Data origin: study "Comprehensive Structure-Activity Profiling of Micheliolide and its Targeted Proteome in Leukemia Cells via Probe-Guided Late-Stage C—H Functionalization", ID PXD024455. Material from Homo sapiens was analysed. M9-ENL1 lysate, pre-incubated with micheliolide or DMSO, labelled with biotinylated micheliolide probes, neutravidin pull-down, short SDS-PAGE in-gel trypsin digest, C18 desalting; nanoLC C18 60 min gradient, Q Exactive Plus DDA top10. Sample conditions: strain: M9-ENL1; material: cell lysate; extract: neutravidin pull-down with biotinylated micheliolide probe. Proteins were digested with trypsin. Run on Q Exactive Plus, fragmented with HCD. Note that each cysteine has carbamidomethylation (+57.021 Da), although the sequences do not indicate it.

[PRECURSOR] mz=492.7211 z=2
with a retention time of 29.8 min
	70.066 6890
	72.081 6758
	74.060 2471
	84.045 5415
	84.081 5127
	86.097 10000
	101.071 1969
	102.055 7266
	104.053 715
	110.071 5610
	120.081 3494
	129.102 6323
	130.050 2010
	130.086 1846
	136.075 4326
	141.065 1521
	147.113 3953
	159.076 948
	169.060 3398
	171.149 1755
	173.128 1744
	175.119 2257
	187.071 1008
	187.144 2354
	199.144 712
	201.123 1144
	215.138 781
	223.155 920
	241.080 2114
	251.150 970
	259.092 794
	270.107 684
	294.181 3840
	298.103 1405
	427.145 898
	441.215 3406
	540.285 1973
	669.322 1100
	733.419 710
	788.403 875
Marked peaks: y(1) +K 147.113, y(2) +F 294.181, y(3) +M[+15.9949] 441.215, y(4) +V 540.285, y(5) +E 669.322, b(2) +EG 187.071, y(1)-18 129.102, y(1)-17 130.086, b(2)-18 169.060, b(3)-18 298.103, b(4)-18 427.145, a(1) 102.055, a(2) 159.076, imm V 72.081, imm E-18 84.045, imm K-17 84.081, imm M 104.053, imm F 120.081
Ranking:
1. EGEEVM[+15.9949]FK 99%
PTMs: oxidation on M6 | Elemental formula: C42H65N9O16S | Theoretical neutral mass: 983.4270 Da | Mass error: +0.7 ppm | Bonds covered: 6 of 7 | Protein match: Cytoplasmic dynein 1 heavy chain 1 (DYNC1H1, Q14204) | Location: 1680-1687 | Organism: Homo sapiens | Observed mass: 983.428 Da | Residues the ladder does not order: E1-G2